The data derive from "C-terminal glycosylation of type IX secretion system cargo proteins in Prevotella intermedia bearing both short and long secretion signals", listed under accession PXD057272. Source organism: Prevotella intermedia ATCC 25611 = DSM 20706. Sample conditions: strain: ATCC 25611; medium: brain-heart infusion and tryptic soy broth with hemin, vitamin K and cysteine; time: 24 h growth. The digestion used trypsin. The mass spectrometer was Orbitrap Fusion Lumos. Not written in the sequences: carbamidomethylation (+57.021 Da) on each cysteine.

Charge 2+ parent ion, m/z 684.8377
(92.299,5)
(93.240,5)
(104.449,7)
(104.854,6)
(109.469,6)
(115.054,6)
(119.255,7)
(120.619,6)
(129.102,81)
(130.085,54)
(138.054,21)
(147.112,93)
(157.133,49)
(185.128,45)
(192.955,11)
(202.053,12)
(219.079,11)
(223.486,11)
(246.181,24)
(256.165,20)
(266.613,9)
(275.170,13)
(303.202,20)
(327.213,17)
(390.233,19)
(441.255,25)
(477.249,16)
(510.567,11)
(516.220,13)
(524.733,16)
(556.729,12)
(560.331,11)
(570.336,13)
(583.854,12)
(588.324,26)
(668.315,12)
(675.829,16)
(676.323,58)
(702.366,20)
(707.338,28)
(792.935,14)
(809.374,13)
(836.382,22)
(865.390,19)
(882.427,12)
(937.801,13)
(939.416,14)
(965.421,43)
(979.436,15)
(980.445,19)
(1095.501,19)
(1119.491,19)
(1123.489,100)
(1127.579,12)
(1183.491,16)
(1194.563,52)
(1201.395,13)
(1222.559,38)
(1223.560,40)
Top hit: RGINFNM(+31.99)NSGVK, probability 90%
Share of listed intensity explained: 58%; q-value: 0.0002; Neutral mass: 1367.661 Da
Annotation:
(92.299,5) none
(93.240,5) none
(104.449,7) none
(104.854,6) none
(109.469,6) none
(115.054,6) none
(119.255,7) none
(120.619,6) none
(129.102,81) y1-H2O
(130.085,54) y1-NH3
(138.054,21) none
(147.112,93) y1
(157.133,49) none
(185.128,45) none
(192.955,11) none
(202.053,12) none
(219.079,11) none
(223.486,11) none
(246.181,24) y2
(256.165,20) none
(266.613,9) none
(275.170,13) none
(303.202,20) y3
(327.213,17) b3
(390.233,19) y4
(441.255,25) b4
(477.249,16) none
(510.567,11) none
(516.220,13) none
(524.733,16) b9-H2O^2
(556.729,12) none
(560.331,11) a5
(570.336,13) none
(583.854,12) none
(588.324,26) b5
(668.315,12) none
(675.829,16) precursor-H2O^2
(676.323,58) precursor-NH3^2
(702.366,20) b6
(707.338,28) none
(792.935,14) none
(809.374,13) none
(836.382,22) none
(865.390,19) b7
(882.427,12) none
(937.801,13) none
(939.416,14) none
(965.421,43) none
(979.436,15) b8
(980.445,19) b8 isotope
(1095.501,19) a10
(1119.491,19) none
(1123.489,100) b10
(1127.579,12) none
(1183.491,16) none
(1194.563,52) y11-H2O
(1201.395,13) none
(1222.559,38) b11
(1223.560,40) b11 isotope